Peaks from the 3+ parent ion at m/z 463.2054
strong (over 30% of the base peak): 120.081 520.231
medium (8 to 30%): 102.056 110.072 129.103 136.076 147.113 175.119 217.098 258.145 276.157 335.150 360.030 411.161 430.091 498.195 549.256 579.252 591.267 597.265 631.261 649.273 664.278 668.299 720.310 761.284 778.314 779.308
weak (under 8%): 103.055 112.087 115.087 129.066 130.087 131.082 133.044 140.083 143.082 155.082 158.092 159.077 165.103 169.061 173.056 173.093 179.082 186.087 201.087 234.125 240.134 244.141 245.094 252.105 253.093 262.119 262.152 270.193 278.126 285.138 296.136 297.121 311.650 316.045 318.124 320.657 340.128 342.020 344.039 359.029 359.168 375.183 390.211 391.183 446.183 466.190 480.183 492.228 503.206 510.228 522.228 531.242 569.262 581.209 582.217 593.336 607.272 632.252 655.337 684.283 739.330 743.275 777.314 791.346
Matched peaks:
  102.056 immonium E
  110.072 immonium H
  112.087 immonium R-NH3
  131.082 a2
  133.044 immonium C(cam)
  158.092 y1-NH3
  159.077 b2
  175.119 y1
  240.134 SVA-H2O internal
  252.105 y4-NH3^2
  258.145 SVA internal
  278.126 b3-H2O
  296.136 b3
  318.124 y2-NH3
  335.150 y2
  340.128 HN(deam)S internal
  411.161 b4
  446.183 y3-NH3
  480.183 b5-H2O
  498.195 b5
  503.206 y4-NH3
  520.231 y4
  569.262 a6
  579.252 b6-H2O
  597.265 b6
  631.261 y5-H2O
  632.252 y5-NH3
  649.273 y5
  668.299 b7
  720.310 y6
  791.346 y7
Best candidate: SAHN(deam)SVAAEGQC(cam)R
ID confidence: 0.99
Formula: C53H86N20O22S; Theoretical neutral mass: 1386.5946 Da; Bonds covered: 10 of 12; Precursor neutral mass: 1386.594 Da; Stretches of unproven order: S1-A2, G10-Q11

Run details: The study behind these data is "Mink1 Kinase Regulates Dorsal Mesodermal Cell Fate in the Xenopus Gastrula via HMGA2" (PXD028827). Sample: Xenopus tropicalis. Experimental condition: material: whole embryo lysate, soluble fraction; genotype: wild type; treatment: uninjected control; time: stage 11.5. Mass spectrometer used: LTQ Orbitrap Elite.